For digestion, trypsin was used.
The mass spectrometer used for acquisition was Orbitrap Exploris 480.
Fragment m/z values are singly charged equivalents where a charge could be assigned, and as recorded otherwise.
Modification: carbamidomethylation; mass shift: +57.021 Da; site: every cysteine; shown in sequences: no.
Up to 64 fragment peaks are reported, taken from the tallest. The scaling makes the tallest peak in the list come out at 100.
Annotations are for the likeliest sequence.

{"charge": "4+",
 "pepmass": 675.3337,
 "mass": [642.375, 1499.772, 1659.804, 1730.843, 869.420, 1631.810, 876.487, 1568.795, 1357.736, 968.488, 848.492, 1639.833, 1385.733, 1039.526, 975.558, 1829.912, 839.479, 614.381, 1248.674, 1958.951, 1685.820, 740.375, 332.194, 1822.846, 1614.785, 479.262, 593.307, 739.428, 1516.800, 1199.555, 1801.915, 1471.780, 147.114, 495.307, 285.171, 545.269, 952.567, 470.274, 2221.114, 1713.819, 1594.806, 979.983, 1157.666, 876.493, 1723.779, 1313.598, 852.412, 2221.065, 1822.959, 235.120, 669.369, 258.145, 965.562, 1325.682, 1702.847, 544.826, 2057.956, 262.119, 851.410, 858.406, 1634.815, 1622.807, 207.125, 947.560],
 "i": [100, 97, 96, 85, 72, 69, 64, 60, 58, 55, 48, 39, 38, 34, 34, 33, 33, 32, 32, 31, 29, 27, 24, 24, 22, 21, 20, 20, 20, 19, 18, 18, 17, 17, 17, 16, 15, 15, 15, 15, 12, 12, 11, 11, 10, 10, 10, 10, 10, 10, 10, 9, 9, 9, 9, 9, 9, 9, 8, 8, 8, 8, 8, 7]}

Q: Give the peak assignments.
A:
y1 +K: 147.11
y3 +GQ: 332.19
y4 +F: 479.26
y5 +N: 593.31
y6 +F: 740.38
y7 +E: 869.42
y8 +V: 968.49
y9 +A: 1039.53
y10 +C: 1199.56
y11 +N: 1313.60
y14 +LCH: 1723.78
y15 +V: 1822.85
b3 +AGR: 285.17
b5 +PL: 495.31
b6 +F: 642.38
b7 +P: 739.43
b8 +H: 876.49
b9 +V: 975.56
b10++ +L: 544.83
b11 +C: 1248.67
b12 +H: 1385.73
b13 +N: 1499.77
b14 +C: 1659.80
b15 +A: 1730.84
b16 +V: 1829.91
b17 +E: 1958.95
b17++: 979.98
b22+++: 851.41
y2-NH3: 258.15
b15-NH3: 1713.82
a6: 614.38
a8: 848.49
a9: 947.56
a12: 1357.74
a13: 1471.78
a14: 1631.81
a15: 1702.85
a16: 1801.92
int. PH-CO: 207.13
int. PH: 235.12
int. FN: 262.12

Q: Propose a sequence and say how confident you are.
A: AGRPLFPHVLCHNCAVEFNFGQK (0.99)